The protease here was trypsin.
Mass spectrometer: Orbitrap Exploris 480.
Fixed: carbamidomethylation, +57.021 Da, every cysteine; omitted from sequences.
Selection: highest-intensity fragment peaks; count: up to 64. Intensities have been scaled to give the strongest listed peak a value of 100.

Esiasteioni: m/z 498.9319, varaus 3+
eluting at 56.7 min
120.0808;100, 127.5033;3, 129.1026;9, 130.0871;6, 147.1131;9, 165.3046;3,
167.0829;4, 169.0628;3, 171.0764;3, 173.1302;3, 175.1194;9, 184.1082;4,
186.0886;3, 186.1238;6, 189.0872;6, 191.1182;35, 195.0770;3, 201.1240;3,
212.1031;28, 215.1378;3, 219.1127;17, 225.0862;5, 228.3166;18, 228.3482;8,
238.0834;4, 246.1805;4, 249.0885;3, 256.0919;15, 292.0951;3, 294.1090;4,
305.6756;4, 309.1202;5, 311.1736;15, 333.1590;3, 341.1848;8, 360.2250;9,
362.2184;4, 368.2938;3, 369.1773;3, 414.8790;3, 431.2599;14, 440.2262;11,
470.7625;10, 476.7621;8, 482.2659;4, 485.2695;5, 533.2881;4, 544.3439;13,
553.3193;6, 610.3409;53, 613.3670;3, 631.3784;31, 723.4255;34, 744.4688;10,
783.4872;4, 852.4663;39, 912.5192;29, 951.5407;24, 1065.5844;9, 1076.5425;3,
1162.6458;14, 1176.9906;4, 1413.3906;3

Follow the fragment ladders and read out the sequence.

Precursor m/z = 498.9319, charge = 3+, neutral mass = 1493.774 Da.

From the C-terminus, the y series, with water plus one proton (19.018) as its origin:
y1 175.1194: +156.1016 = R
y ion 553.3193: +378.1999 = a gap that this step does not resolve
y ion 610.3409: +57.0216 = G
y ion 723.4255: +113.0846 = L/I
y ion 852.4663: +129.0408 = E
y ion 951.5407: +99.0744 = V
y ion 1065.5844: +114.0437 = N
y ion 1162.6458: +97.0614 = P
Last y ion to whole peptide (MH+): 332.14 = a gap that this step does not resolve

b series, N-terminal residue first, counted from a proton (1.007):
b2 219.1127: +218.1054 = a gap that fits A + F (order open)
b3 333.1590: +114.0463 = N

The steps fix (218.1054 Da)NPNVELG(378.1999 Da)R, where a mass stands for residues that they leave open. I and L are not distinguished.

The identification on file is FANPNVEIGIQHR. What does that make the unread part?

- FA: calculated 218.106, observed 218.1054
- IQH: calculated 378.202, observed 378.1999
Peptide mass: 1493.774 Da (calculated).

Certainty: 99%
Fragment annotation: 120.0808 imm(F); 175.1194 y(1); 184.1082 internal NP-CO; 186.0886 internal AN; 191.1182 a(2); 212.1031 internal NP; 219.1127 b(2); 305.6756 y(5)++; 311.1736 internal PNV; 333.1590 b(3); 362.2184 y(6)++; 533.2881 y(9)++; 553.3193 y(4); 610.3409 y(5); 723.4255 y(6); 852.4663 y(7); 951.5407 y(8); 1065.5844 y(9); 1162.6458 y(10)